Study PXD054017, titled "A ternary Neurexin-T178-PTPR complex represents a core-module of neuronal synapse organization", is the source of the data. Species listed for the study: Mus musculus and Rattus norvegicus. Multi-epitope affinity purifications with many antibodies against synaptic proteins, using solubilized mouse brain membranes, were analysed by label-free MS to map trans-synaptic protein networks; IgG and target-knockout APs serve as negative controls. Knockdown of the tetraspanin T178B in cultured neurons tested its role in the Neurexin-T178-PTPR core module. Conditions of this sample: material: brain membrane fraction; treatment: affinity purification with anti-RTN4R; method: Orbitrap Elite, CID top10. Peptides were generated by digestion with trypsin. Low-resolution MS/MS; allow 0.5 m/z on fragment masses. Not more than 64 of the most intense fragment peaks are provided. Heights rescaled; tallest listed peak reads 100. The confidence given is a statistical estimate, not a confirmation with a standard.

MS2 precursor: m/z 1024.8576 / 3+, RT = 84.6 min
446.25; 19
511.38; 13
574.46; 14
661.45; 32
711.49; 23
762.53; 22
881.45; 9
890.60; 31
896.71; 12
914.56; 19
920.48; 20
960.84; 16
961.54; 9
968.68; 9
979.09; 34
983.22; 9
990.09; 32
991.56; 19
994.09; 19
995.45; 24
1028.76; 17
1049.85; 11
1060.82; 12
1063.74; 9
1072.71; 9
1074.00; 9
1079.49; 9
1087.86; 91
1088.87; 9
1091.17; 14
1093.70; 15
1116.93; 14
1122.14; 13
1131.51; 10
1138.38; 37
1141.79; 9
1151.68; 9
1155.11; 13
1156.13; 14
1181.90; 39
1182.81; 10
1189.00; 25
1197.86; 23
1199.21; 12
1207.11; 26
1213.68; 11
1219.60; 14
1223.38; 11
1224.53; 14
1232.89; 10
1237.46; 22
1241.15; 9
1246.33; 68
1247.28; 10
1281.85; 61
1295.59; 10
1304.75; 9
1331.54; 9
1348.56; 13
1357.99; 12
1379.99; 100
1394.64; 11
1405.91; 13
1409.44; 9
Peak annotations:
mz,ion
446.25,y4
574.46,y5
661.45,y6
762.53,y7
890.60,y8
1087.86,y21 2+
1138.38,y22 2+
1181.90,y23 2+
1246.33,y24 2+
1281.85,y25 2+
1331.54,y26 2+
1379.99,y27 2+
511.38,b5
711.49,b7
914.56,b19 2+
979.09,b20 2+
1156.13,b23 2+
1357.99,b27 2+
1219.60,b13-H2O
1197.86,b24-H2O 2+
Putative peptide: [+27.9949]-ASQPVAESTPAGLGAAVYEEILQTSQSIAR
Est. probability: 35%
Alternative assignments: another sequence or form - 65%